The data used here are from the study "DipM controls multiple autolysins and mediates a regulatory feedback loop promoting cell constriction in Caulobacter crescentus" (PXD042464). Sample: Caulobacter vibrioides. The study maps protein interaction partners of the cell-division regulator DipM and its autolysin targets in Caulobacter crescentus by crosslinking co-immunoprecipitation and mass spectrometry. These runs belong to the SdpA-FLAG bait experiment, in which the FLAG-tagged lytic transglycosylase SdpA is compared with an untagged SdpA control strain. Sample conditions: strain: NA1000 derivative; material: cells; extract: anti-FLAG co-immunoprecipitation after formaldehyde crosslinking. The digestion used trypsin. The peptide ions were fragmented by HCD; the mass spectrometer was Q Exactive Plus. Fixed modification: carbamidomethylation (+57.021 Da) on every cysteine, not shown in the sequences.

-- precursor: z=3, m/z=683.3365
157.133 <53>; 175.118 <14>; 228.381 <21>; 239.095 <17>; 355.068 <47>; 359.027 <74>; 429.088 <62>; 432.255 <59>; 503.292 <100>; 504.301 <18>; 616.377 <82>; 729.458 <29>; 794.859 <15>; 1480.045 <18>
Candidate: AIYDNYGYETEILAASVR
Confidence: 90%
Alternatives: none close
Modifications: none
Formula: C92H138N22O31
Monoisotopic mass: 2046.9898 Da
Mass error: -1.1 ppm
Explained intensity: 55%
Protein match: Probable transaldolase (tal, B8H6D3)
Measured neutral mass: 2046.988 Da
Residues whose order the peaks leave open: A1-E11, A15-V17
Matched peaks: {"175.118": "y1", "432.255": "y4", "503.292": "y5", "616.377": "y6", "729.458": "y7", "157.133": "a2"}